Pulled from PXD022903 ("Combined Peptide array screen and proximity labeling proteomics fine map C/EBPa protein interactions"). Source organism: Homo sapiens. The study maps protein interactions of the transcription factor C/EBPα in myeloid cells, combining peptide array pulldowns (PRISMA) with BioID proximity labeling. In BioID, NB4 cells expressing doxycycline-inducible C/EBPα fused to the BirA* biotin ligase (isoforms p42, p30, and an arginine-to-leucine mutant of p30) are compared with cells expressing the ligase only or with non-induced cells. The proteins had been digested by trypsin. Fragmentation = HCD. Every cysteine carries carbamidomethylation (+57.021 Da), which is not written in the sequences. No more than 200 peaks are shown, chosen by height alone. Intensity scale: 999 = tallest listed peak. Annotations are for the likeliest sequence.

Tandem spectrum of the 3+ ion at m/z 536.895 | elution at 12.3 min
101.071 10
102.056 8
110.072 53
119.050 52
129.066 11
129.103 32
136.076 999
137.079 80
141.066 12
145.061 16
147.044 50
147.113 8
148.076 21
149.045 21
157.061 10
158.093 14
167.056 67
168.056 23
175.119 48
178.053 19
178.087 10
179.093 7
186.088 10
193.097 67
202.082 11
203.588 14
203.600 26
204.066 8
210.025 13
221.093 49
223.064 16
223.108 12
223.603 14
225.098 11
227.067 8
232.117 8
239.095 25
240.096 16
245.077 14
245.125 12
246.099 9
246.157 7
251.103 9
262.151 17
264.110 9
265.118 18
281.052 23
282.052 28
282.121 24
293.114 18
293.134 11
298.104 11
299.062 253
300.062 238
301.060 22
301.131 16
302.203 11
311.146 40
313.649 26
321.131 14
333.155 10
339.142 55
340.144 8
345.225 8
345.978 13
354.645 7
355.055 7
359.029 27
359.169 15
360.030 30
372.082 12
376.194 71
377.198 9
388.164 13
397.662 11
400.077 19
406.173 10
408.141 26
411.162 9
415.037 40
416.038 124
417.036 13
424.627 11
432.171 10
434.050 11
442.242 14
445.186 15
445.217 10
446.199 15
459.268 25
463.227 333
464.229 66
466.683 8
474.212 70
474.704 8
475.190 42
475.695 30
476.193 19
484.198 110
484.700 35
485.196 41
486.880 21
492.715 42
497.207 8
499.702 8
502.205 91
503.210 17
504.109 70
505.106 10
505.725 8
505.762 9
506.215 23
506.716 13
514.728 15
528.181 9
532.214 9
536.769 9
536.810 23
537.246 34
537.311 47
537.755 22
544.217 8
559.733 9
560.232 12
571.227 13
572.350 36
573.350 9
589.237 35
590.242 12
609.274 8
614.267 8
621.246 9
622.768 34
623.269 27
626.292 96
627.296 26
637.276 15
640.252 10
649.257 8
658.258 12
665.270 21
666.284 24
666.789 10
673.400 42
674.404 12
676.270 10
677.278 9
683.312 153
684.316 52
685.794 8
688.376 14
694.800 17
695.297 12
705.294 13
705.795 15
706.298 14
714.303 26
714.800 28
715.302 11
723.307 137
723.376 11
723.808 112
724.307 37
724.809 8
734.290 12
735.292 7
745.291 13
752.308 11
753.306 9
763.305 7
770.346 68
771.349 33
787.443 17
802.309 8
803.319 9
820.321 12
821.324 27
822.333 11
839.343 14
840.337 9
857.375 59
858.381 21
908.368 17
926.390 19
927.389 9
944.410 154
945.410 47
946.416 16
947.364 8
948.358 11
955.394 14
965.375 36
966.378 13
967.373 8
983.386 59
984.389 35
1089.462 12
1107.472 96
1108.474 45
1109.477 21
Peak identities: {"110.072": "immonium H", "136.076": "immonium Y", "137.079": "immonium Y iso1", "145.061": "int GS", "158.093": "y1-NH3", "175.119": "y1", "193.097": "a2", "202.082": "int SN", "221.093": "b2", "223.108": "int YS-CO", "223.603": "y4-NH3(2+)", "225.098": "int SH", "232.117": "y4(2+)", "245.125": "y2-NH3", "251.103": "int YS", "262.151": "y2", "264.110": "int GSH-H2O", "282.121": "int GSH", "301.131": "int HY", "313.649": "y5(2+)", "333.155": "y6-H2O(2+)", "339.142": "int GGSH", "340.144": "int GGSH iso1", "359.169": "y3-NH3", "376.194": "y3", "377.198": "y3 iso1", "388.164": "int SHY", "411.162": "b8-H2O(2+)", "445.186": "int GSHY", "445.217": "y4-H2O", "446.199": "y4-NH3", "463.227": "y4", "464.229": "y4 iso1", "474.212": "a5", "484.198": "b5-H2O", "502.205": "b5", "503.210": "b5 iso1", "622.768": "y11(2+)", "623.269": "y11(2+) iso1", "626.292": "y5", "627.296": "y5 iso1", "637.276": "a6", "665.270": "b6", "666.284": "y12(2+)", "666.789": "y12(2+) iso1", "683.312": "y6", "684.316": "y6 iso1", "685.794": "y13-H2O(2+)", "694.800": "y13(2+)", "695.297": "y13(2+) iso1", "714.303": "y14-H2O(2+)", "714.800": "y14-NH3(2+)", "715.302": "y14-NH3(2+) iso1", "723.307": "y14(2+)", "723.808": "y14(2+) iso1", "724.307": "a7", "734.290": "b7-H2O", "735.292": "b7-H2O iso1", "752.308": "b7", "753.306": "b7 iso1", "770.346": "y7", "771.349": "y7 iso1", "821.324": "b8-H2O", "822.333": "b8-H2O iso1", "857.375": "y8", "858.381": "y8 iso1", "926.390": "y9-H2O", "927.389": "y9-H2O iso1", "944.410": "y9", "945.410": "y9 iso1", "946.416": "y9 iso2", "955.394": "a10", "965.375": "b10-H2O", "966.378": "b10-H2O iso1", "967.373": "b10-H2O iso2", "983.386": "b10", "984.389": "b10 iso1", "1089.462": "y10-H2O", "1107.472": "y10", "1108.474": "y10 iso1", "1109.477": "y10 iso2"}
Leading candidate: YGGSHYSSSGYSNSR (0.99)
PTMs: none; Intensity explained: 61%; Cleavages seen: 14 of 14; Source protein: Serine/arginine-rich splicing factor 8 (SRSF8, Q9BRL6); Organism: Homo sapiens; Precursor neutral mass: 1607.663 Da; Order not shown by the fragments: none